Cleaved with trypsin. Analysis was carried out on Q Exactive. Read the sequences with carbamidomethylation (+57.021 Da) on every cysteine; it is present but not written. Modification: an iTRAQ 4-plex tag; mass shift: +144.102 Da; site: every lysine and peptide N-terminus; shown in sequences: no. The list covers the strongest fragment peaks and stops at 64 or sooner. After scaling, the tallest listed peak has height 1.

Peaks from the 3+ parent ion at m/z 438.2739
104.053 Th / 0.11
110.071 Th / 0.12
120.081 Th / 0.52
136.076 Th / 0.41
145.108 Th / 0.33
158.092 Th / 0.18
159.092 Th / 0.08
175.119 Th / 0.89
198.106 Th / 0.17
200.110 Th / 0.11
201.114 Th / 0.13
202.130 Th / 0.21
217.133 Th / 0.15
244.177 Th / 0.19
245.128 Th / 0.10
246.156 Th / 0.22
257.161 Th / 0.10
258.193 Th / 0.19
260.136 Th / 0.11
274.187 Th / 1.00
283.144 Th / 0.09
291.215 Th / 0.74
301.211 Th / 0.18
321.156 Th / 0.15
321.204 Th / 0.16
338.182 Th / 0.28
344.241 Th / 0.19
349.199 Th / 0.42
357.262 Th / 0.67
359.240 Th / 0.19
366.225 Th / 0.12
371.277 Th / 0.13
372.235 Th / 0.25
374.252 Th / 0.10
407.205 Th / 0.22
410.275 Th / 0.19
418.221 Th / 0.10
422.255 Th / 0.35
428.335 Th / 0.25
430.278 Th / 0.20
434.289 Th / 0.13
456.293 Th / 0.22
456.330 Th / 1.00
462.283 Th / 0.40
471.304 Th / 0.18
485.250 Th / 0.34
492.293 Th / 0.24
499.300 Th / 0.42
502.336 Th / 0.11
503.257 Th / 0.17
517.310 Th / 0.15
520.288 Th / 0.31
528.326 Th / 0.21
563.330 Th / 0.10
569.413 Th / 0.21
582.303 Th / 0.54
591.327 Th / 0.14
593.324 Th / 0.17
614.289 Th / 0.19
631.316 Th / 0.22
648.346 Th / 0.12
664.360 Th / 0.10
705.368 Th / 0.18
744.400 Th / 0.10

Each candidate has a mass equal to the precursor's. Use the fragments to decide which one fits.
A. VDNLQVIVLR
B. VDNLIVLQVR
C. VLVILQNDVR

Candidate C, VLVILQNDVR. The number of matched b and y ions is 2 for A, 3 for B and 9 for C.

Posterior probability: 99%
Assigned peaks: 175.119: y_1, 274.187: y_2, 503.257: y_4, 631.316: y_5, 744.400: y_6, 244.177: b_1, 357.262: b_2, 456.330: b_3, 569.413: b_4, 158.092: y_1-NH3, 257.161: y_2-NH3, 485.250: y_4-H2O, 614.289: y_5-NH3, 428.335: a_3, 145.108: whole tag